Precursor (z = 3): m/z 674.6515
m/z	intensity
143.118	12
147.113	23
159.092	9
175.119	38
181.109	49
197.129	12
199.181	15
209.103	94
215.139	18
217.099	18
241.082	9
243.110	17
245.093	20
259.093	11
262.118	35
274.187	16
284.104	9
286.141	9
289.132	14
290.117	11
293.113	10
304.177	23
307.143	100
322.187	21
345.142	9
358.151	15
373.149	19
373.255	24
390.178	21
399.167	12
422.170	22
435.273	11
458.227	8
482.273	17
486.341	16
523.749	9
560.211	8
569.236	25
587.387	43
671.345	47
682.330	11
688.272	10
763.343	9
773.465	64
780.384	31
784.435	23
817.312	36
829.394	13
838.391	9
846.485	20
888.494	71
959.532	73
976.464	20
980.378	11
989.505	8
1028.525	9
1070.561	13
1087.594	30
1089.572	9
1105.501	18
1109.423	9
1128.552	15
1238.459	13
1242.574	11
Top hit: HAIIC[+57.0215]NAHEFFLFDC[+57.0215]K, 55%; or HAIIC[+57.0215]NAHEFFIFDC[+57.0215]K, 40%
Mass alone cannot separate the I and L versions.
Peak identities for the first candidate: 147.113 is y1+, 307.143 is y2+, 422.170 is y3+, 569.236 is y4+, 682.330 is y5+, 829.394 is y6+, 976.464 is y7+, 1105.501 is y8+, 1242.574 is y9+, 209.103 is b2+, 322.187 is b3+, 435.273 is b4+, 780.384 is b7+, 523.749 is b9++, 289.132 is y2-H2O+, 290.117 is y2-NH3+, 304.177 is b3-H2O+, 181.109 is a2+
Another precursor seems to contribute: FNQADWTIVVR [z=2] - 175.119 is y1+, 262.118 is b2+, 274.187 is y2+, 373.255 is y3+, 390.178 is b3+, 486.341 is y4+, 587.387 is y5+, 773.465 is y6+, 888.494 is y7+, 959.532 is y8+, 1087.594 is y9+

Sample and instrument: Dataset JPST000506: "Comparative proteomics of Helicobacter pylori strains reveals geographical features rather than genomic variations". Sample details: organism: Helicobacter pylori. Digestion: trypsin.